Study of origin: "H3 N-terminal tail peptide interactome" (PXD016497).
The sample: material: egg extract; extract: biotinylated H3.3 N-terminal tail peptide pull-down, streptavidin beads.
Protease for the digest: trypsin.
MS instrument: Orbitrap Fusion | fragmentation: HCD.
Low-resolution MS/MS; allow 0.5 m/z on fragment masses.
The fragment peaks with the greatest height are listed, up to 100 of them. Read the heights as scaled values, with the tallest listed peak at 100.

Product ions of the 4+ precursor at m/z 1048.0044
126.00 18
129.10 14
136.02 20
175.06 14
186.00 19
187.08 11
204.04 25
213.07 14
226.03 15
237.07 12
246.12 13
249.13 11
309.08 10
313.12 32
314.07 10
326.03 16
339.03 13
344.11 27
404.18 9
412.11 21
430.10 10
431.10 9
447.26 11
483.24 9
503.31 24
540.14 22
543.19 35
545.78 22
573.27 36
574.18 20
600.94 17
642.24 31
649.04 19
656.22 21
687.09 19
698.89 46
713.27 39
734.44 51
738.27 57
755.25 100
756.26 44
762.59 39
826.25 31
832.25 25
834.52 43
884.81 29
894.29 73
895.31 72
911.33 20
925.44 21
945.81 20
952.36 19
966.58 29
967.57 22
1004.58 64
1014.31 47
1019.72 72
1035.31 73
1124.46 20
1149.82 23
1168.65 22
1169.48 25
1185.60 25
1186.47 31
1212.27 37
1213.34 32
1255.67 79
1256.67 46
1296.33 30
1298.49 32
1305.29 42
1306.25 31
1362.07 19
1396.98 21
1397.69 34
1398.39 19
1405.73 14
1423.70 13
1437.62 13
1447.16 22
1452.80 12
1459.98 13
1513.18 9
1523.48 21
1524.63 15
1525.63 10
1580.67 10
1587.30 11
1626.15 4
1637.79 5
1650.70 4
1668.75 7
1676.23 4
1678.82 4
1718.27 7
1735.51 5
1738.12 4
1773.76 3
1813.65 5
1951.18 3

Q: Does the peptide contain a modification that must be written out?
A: Nope.

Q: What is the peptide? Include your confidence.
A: QSQPSQVPDTTQVALVSSTSESYTGSPQIYQPSHPTEAR (secure)

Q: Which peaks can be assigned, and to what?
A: y(1) (175.06), y(2) (246.12), y(5) (573.27), y(8) (894.29), y(10) (1185.60), y(11) (1298.49), y(13) (1523.48), y(13)²⁺ (762.59), y(15)²⁺ (834.52), y(16)²⁺ (884.81), y(17)²⁺ (966.58), y(21)²⁺ (1168.65), y(22)²⁺ (1212.27), y(23)²⁺ (1255.67), y(24)²⁺ (1305.29), y(25)²⁺ (1362.07), y(26)²⁺ (1396.98), y(27)²⁺ (1447.16), y(32)²⁺ (1718.27), b(3) (344.11), b(6) (656.22), b(7) (755.25), b(11) (1169.48), b(13)²⁺ (698.89), b(14)²⁺ (734.44), b(15) (1580.67), y(15)-NH3 (1650.70), b(3)-H2O (326.03), b(7)-NH3 (738.27), immonium Y (136.02), b(7) 13C (756.26), y(13) 13C (1524.63)

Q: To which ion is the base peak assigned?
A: m/z 755.25 is identified as b(7), representing the first 7 residues (QSQPSQV), charge 1+.

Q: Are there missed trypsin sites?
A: None were missed.

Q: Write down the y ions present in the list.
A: y1, y2, y5, y8, y10, y11, y13, y15, y16, y17, y21, y22, y23, y24, y25, y26, y27 and y32.

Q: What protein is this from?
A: Uncharacterized protein LOC100653491 (caprin1.L, B7ZQZ7), residues 391 to 429.